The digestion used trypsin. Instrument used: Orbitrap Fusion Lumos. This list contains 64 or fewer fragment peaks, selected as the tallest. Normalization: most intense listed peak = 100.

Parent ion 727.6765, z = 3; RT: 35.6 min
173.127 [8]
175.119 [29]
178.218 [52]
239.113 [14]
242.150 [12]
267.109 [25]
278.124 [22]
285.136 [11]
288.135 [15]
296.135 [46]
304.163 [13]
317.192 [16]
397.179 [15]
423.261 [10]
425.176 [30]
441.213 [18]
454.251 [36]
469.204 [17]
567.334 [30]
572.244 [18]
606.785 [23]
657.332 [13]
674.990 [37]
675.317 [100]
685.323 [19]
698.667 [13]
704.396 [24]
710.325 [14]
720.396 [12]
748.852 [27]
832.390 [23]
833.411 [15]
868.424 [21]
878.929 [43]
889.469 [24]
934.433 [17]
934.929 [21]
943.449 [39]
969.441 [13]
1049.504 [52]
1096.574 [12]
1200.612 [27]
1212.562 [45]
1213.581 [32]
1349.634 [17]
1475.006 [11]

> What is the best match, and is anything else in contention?
SAHEFLFHYC[+57.0215]GQHLHAAR 99%

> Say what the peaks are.
mz,ion
675.317,y11^2
1049.504,y9
296.135,b3
1212.562,y10
878.929,y14^2
943.449,y15^2
674.990,y16^3
454.251,y4
425.176,b4
567.334,y5
175.119,y1
748.852,y12^2
267.109,internal HE
889.469,y8
704.396,y6
606.785,y10^2
832.390,b7
278.124,b3-H2O
934.929,y15-NH3^2
685.323,b6
572.244,b5
934.433,y15-H2O^2
1349.634,y11
317.192,y3
397.179,a4
239.113,internal HE-CO
969.441,b8
657.332,a6
698.667,y17^3
285.136,internal FH